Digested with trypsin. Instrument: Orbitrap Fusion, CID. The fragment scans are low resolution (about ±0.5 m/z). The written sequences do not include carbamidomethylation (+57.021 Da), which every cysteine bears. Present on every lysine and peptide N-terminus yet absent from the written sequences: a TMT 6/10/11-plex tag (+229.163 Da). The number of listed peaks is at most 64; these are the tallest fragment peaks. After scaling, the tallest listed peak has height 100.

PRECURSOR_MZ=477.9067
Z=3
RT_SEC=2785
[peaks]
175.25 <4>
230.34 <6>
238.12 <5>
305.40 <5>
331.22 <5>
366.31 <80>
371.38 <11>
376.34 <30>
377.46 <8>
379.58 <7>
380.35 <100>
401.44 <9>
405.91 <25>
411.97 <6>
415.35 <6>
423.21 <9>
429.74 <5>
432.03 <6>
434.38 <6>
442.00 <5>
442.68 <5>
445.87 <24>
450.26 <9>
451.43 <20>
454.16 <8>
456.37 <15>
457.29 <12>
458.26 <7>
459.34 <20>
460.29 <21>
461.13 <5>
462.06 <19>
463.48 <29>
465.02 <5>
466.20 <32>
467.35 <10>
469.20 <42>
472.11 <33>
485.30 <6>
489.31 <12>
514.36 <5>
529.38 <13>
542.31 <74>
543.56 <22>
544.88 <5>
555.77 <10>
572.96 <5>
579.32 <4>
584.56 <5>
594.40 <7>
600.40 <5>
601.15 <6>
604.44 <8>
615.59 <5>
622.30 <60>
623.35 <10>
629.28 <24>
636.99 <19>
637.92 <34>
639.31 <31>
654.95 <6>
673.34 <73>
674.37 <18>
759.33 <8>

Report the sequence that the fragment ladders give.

Precursor (3+) at m/z 477.9067: neutral mass 1430.698 Da.

y series, reading in from the C-terminus, initial value water plus a proton (19.018):
y1 175.25: +156.23 = R
y3 485.30: +310.05 = a gap that may be F + Y, or M(+15.99) + Y (this step gives no order)
y4 542.31: +57.01 = G
y5 673.34: +131.03 = M
MH+ minus the last y ion: 758.37 = an open gap

The b series is read from the N-terminus and starts from a proton (1.007):
b1 331.22: +330.21 = T with the terminal +229.16
b2 459.34: +128.12 = Q
b3 622.30: +162.96 = Y
b4 759.33: +137.03 = H

Together the steps give TQYHMG[gap 310.05]R, with each open stretch written as its mass.

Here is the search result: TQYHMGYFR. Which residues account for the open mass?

- YF: calculated 310.132, observed 310.05
Whole peptide: calculated 1430.697 Da, measured 1430.698.

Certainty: confident, 99%
Matched peaks: 175.25 y1, 331.22 b1, 371.38 b4-H2O^2, 380.35 b4^2, 405.91 y6^2, 445.87 b5^2, 459.34 b2, 472.11 precursor-H2O^3, 485.30 y3, 542.31 y4, 555.77 b7^2, 594.40 a3, 604.44 b3-H2O, 622.30 b3, 623.35 b3+i, 629.28 b8^2, 673.34 y5, 674.37 y5+i, 759.33 b4